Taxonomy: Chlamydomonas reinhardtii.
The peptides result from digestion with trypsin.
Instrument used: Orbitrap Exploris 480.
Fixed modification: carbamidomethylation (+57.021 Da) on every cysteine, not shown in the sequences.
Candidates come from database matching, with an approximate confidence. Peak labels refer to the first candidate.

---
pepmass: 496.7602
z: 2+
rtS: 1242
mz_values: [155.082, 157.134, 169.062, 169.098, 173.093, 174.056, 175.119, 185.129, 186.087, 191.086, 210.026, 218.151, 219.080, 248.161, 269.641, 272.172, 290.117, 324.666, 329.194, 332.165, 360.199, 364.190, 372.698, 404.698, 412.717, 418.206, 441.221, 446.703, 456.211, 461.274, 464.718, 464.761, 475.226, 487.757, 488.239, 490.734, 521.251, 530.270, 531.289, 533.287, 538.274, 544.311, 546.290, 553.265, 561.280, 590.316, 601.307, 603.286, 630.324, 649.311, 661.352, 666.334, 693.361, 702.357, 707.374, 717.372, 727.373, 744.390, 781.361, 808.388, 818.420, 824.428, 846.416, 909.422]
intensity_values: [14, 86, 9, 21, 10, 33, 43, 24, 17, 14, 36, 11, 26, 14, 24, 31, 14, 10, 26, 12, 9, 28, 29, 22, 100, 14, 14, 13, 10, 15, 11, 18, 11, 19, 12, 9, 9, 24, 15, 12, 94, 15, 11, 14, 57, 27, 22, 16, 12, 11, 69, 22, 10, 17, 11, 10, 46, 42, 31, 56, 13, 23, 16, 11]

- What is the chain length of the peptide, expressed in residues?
  Number of residues: 10.

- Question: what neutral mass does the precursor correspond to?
  The m/z less the proton mass (1.00728), all multiplied by 2, is 991.506 Da.

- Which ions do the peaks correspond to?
  y2 +AK 218.151
y5 +TAA 461.274
y6 +E 590.316
y7 +A 661.352
y8 +M[+15.9949] 808.388
y8++ 404.698
b2 +AL 185.129
b3 +M[+15.9949] 332.165
y8-CH4SO 744.390
y8-CH4SO++ 372.698
a2 157.134
prec-CH4SO++ 464.761
prec-H2O++ 487.757

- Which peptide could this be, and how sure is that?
  1. ALM[+15.9949]AETAAAK (99%)

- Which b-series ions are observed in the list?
  b2 and b3.

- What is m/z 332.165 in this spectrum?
  Peak m/z 332.165 -> b3: the first 3 residues (ALM), charge 1+.

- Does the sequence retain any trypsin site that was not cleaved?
  No, none.